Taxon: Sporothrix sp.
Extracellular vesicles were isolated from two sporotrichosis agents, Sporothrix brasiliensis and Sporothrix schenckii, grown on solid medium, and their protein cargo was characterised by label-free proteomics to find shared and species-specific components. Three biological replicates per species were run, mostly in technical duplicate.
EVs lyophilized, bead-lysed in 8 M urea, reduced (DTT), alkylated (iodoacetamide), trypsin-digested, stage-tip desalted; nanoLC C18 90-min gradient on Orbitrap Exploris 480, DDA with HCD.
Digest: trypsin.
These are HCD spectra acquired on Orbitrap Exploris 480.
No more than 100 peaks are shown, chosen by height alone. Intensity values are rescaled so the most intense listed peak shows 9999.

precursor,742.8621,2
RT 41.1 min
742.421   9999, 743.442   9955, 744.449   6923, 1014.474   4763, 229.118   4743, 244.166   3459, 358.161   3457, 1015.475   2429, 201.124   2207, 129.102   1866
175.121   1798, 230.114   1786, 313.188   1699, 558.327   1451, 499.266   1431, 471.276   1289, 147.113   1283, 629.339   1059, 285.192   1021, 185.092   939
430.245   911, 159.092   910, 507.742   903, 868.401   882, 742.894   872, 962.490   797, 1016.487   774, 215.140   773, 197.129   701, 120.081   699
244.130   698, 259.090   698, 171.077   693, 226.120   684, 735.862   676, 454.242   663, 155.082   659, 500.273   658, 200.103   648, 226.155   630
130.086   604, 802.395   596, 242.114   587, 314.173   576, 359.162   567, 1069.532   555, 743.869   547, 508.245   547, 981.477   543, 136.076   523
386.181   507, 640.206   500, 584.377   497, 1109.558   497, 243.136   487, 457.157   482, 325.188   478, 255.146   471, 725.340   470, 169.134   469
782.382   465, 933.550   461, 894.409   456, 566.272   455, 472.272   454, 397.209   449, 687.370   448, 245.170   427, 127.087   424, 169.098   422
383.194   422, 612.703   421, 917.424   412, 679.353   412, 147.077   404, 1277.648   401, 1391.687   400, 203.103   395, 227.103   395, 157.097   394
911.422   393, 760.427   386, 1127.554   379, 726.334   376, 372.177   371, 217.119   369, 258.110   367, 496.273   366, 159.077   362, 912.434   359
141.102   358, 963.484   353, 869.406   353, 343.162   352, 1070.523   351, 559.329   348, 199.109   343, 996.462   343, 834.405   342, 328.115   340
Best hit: VEELPDDEPTNVK [near certain, 99%]
Chemical formula: C63H101N15O26
Monoisotopic mass: 1483.7042 Da
Precursor mass error: +3.7 ppm
Explained intensity: 28%
Cleavages seen: 8 of 12
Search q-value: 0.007
Source protein: Nascent polypeptide-associated complex subunit alpha (EGD2, A0ABP0D4B8)
Order not fixed by the main ion series: V1-E2, P9-V12
Identified fragments: 1014.474 is y9, 229.118 is b2, 358.161 is b3, 1015.475 is y9 iso1, 201.124 is a2, 129.102 is y1-H2O, 558.327 is y5, 147.113 is y1, 507.742 is y9²⁺, 1016.487 is y9 iso2, 130.086 is y1-NH3, 802.395 is y7, 359.162 is b3 iso1, 508.245 is y9²⁺ iso1, 1109.558 is y10-H2O, 457.157 is int(PDDE), 687.370 is y6, 917.424 is y8, 1127.554 is y10, 372.177 is int(EEL), 559.329 is y5 iso1, 996.462 is y9-H2O, 328.115 is int(PDD)